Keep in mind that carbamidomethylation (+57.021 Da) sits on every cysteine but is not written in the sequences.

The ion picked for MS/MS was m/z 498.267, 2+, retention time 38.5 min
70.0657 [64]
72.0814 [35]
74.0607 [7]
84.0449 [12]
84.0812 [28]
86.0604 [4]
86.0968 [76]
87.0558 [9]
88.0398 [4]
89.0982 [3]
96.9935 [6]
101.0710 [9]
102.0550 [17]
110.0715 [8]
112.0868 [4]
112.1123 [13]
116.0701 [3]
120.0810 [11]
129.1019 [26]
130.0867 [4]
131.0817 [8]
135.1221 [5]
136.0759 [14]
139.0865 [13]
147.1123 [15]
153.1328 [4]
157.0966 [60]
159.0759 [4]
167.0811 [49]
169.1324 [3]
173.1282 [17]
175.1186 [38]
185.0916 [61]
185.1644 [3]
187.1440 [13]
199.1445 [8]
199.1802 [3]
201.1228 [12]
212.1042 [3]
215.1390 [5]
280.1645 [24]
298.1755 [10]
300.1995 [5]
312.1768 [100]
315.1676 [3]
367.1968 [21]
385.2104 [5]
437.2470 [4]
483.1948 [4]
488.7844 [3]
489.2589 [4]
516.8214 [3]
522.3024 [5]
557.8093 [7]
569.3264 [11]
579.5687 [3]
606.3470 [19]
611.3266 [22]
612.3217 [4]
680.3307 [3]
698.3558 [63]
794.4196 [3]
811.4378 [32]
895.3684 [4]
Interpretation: [Delta:H(2)C(2)]-ASLSLADHR - 0.80 or anything else - 0.20
Measured neutral mass: 994.519 Da
What each peak is: 312.1768 (y2), 86.0968 (imm L/I), 70.0657 (a1), 698.3558 (y6), 185.0916 (b2), 157.0966 (a2), 167.0811 (b2-H2O), 175.1186 (y1), 811.4378 (y7), 280.1645 (b3-H2O), 611.3266 (y5), 367.1968 (b4-H2O), 173.1282 (int. SL-CO), 201.1228 (int. SL), 569.3264 (b6), 298.1755 (b3), 110.0715 (imm H), 385.2104 (b4), 489.2589 (precursor-H2O^2+), 88.0398 (imm D), 112.0868 (imm R-NH3), 794.4196 (y7-NH3)

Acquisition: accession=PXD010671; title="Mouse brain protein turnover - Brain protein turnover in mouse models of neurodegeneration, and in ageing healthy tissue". The sample was prepared from Mus musculus. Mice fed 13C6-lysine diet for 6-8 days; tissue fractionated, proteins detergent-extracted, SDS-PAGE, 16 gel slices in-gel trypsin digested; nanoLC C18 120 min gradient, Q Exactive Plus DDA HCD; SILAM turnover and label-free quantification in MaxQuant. Sample conditions: medium: heavy lysine (13C6-lysine) diet. Digestion of the proteins employed trypsin. Fragmentation used: HCD.